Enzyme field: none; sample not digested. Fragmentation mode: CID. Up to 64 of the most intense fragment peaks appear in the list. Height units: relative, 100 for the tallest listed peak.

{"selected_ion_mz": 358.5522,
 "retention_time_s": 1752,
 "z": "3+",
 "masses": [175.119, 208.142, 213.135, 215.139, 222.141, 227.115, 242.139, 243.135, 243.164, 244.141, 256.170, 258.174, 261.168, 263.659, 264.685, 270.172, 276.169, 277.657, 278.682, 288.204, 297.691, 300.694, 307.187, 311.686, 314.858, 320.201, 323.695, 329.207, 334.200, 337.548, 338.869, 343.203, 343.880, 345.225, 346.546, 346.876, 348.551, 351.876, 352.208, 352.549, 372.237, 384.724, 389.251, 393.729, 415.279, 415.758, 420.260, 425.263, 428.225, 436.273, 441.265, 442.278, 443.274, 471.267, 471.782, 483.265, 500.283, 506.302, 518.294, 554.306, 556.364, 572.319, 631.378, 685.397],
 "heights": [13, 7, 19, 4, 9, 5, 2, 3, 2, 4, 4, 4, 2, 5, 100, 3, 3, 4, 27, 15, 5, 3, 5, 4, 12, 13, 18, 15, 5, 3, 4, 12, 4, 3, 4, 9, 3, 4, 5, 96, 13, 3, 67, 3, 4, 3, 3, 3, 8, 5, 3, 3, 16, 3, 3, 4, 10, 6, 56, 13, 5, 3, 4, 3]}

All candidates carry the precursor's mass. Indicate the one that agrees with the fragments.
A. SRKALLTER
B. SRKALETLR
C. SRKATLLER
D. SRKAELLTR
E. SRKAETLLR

SRKALETLR, candidate B. Series b and y, matched ions: 10 for A, 14 for B, 8 for C, 12 for D and 10 for E.

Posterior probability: 99%
Interpreted peaks: 175.119 [y1] | 213.135 [b4-H2O^2] | 215.139 [int TL] | 222.141 [b4^2] | 227.115 [b2-NH3] | 243.135 [int LE] | 244.141 [b2] | 270.172 [b5-NH3^2] | 278.682 [b5^2] | 288.204 [y2] | 307.187 [y5-H2O^2] | 334.200 [b6-H2O^2] | 343.203 [b6^2] | 352.549 [parent-H2O^3] | 372.237 [b3] | 384.724 [b7-H2O^2] | 389.251 [y3] | 393.729 [b7^2] | 415.279 [a4] | 415.758 [y7^2] | 425.263 [b4-H2O] | 441.265 [b8-H2O^2] | 443.274 [b4] | 500.283 [y4-H2O] | 518.294 [y4] | 631.378 [y5] | 685.397 [b6]